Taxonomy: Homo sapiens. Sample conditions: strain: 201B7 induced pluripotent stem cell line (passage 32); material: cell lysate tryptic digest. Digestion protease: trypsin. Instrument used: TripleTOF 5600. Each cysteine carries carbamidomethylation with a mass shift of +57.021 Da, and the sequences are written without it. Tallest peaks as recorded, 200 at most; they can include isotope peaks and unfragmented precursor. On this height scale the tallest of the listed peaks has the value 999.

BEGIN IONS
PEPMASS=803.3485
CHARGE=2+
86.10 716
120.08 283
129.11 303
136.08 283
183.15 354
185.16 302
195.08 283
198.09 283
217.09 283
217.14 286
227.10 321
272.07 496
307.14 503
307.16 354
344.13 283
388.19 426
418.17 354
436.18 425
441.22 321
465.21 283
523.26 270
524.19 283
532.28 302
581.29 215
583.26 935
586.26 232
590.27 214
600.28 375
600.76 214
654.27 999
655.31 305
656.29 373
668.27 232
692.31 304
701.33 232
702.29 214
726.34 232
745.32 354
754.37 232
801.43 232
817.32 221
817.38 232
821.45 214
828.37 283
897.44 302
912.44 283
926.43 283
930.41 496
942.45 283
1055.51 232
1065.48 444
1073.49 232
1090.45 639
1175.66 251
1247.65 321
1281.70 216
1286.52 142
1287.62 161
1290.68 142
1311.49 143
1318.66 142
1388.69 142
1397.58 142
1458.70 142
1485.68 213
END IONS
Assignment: [Gln->pyro-Glu]-QYIQCLYAFECK - 90%
Modifications: cyclisation to pyroglutamate on the N-terminus; Chemical formula: C73H104N16O21S2; Calculated monoisotopic mass: 1604.7003 Da; Precursor mass error: -11.1 ppm; Matched intensity: 21%; Bond coverage: 4 of 11; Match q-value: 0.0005; Protein: AT-rich interactive domain-containing protein 1A (ARID1A, O14497); Protein's organism: Homo sapiens; Residues the ladder does not order: Q1-I3, C5-A8, E10-K12
Fragment matches: 86.10 = immonium L/I | 136.08 = immonium Y | 388.19 = b(3) | 418.17 = y(3)-18 | 436.18 = y(3) | 583.26 = y(4) | 600.76 = y(9)-18^2+ | 912.44 = y(7)-18 | 1090.45 = y(8)